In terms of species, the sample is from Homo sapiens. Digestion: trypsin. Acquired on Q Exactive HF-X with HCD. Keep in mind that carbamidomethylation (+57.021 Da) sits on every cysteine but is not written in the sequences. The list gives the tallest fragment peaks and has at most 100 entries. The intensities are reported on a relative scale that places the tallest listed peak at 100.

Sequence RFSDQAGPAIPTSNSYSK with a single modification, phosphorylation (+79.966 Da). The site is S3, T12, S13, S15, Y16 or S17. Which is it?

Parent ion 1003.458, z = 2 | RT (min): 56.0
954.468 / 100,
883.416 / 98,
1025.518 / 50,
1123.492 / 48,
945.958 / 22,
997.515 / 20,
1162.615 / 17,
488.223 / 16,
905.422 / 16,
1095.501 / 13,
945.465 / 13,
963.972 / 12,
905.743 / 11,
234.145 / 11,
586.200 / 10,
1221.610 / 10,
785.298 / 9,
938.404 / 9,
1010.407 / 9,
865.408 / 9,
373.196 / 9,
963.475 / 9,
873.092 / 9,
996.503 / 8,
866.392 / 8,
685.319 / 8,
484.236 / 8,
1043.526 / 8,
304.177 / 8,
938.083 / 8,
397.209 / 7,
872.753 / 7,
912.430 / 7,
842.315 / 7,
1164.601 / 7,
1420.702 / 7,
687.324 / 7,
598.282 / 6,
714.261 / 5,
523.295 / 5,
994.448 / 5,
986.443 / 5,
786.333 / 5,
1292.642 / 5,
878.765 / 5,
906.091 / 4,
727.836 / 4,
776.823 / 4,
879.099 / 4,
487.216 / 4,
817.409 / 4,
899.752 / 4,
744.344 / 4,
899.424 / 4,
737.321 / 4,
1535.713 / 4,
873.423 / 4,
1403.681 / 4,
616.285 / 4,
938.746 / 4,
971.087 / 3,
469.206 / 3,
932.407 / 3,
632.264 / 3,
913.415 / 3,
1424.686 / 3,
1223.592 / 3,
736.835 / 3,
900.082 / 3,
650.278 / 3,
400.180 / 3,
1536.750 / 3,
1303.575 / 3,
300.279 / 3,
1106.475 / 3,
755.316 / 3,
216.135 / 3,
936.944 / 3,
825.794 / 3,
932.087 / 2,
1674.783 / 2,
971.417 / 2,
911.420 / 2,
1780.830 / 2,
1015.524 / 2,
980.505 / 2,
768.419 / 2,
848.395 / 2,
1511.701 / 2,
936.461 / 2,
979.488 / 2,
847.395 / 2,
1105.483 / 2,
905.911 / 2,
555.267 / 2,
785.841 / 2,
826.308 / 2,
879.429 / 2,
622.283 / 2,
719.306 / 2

The site is S3: RFS(ph)DQAGPAIPTSNSYSK. The site that agrees with b4 at 586.200, y8 at 883.416 and b10 at 1123.492 is S3 and not T12. The fragment evidence, b4 at 586.200, y8 at 883.416 and b10 at 1123.492, agrees with S3 but not with S13. It is S3, and not S15, that fits b4 at 586.200, y8 at 883.416 and b10 at 1123.492.

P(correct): 99%
Explained peaks:
| m/z | ion |
|---|---|
| 216.135 | y2-H2O |
| 234.145 | y2 |
| 304.177 | b2 |
| 373.196 | b3-H3PO4 |
| 397.209 | y3 |
| 400.180 | internal PTSN |
| 484.236 | y4 |
| 487.216 | internal PTSNS |
| 488.223 | b4-H3PO4 |
| 586.200 | b4 |
| 598.282 | y5 |
| 616.285 | b5-H3PO4 |
| 650.278 | internal PTSNSY |
| 685.319 | y6 |
| 687.324 | b6-H3PO4 |
| 714.261 | b5 |
| 744.344 | b7-H3PO4 |
| 785.298 | b6 |
| 842.315 | b7 |
| 865.408 | y8-H2O |
| 866.392 | y8-NH3 |
| 883.416 | y8 |
| 912.430 | b9-H3PO4 |
| 954.468 | p-H3PO4(2+) |
| 994.448 | p-H2O(2+) |
| 996.503 | y9 |
| 1010.407 | b9 |
| 1025.518 | b10-H3PO4 |
| 1095.501 | a10 |
| 1105.483 | b10-H2O |
| 1106.475 | b10-NH3 |
| 1123.492 | b10 |
| 1164.601 | y11 |
| 1221.610 | y12 |
| 1292.642 | y13 |
| 1303.575 | b12-H2O |
| 1403.681 | y14-NH3 |
| 1420.702 | y14 |
| 1424.686 | b14-H3PO4 |
| 1535.713 | y15 |
| 1674.783 | b16-H3PO4 |